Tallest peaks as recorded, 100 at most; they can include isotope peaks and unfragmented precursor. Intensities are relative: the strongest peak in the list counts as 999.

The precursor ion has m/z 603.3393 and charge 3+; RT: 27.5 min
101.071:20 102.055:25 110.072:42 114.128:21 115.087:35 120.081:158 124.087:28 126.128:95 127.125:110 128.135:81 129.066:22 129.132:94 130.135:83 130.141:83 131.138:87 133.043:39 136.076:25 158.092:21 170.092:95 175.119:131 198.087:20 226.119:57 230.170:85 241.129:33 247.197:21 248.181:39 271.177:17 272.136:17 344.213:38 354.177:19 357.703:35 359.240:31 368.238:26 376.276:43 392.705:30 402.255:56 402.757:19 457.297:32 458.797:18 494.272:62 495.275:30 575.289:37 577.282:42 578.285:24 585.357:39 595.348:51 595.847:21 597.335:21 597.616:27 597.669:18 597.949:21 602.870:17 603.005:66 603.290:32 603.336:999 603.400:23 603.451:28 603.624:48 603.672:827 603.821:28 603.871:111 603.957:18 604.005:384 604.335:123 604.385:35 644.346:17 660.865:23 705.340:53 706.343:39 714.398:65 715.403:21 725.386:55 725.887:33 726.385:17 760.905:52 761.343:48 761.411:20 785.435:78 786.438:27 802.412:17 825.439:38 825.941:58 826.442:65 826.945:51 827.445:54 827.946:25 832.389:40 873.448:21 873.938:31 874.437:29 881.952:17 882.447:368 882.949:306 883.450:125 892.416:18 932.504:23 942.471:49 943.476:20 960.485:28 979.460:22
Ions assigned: 102.055 -> imm. E; 126.128 -> tag reporter; 127.125 -> tag reporter; 128.135 -> tag reporter; 129.132 -> tag reporter; 130.135 -> tag reporter; 130.141 -> tag reporter; 131.138 -> tag reporter; 158.092 -> y1-NH3; 175.119 -> y1; 230.170 -> whole tag; 271.177 -> y2-NH3; 359.240 -> y3; 402.255 -> b3 2+; 402.757 -> b3 2+ 13C; 458.797 -> b4 2+; 595.348 -> b7 2+; 595.847 -> b7 2+ 13C; 597.335 -> prec-H2O 3+; 597.669 -> prec-H2O 3+ 13C; 603.336 -> prec 3+; 660.865 -> b8 2+; 725.386 -> b9 2+; 725.887 -> b9 2+ 13C; 726.385 -> b9 2+ 13C2; 760.905 -> b10 2+; 761.411 -> b10 2+ 13C; 892.416 -> y8
Assignment: [TMT6plex]-K[TMT6plex]SELSGEMEAIR
Reliability: 0.99
Could also be: none in contention
PTMs: a TMT 6/10/11-plex tag on the N-terminus and a TMT 6/10/11-plex tag on K1; Theoretical neutral mass: 1806.9915 Da; Neutral mass: 1806.996 Da; Peptide ends: one end was not made by the enzyme; Order not shown by the fragments: K1-E3, S5-E7

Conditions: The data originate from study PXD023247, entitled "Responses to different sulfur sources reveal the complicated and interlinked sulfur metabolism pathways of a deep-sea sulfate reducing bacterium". Sample species: Oceanidesulfovibrio marinus. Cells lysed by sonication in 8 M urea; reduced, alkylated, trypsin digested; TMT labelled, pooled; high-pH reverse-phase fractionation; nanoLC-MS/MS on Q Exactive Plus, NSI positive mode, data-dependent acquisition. The sample: run type: fraction series; strain: CS1; material: cells. Protein digestion was performed with trypsin. Acquisition details: instrument Q Exactive Plus, fragmentation HCD.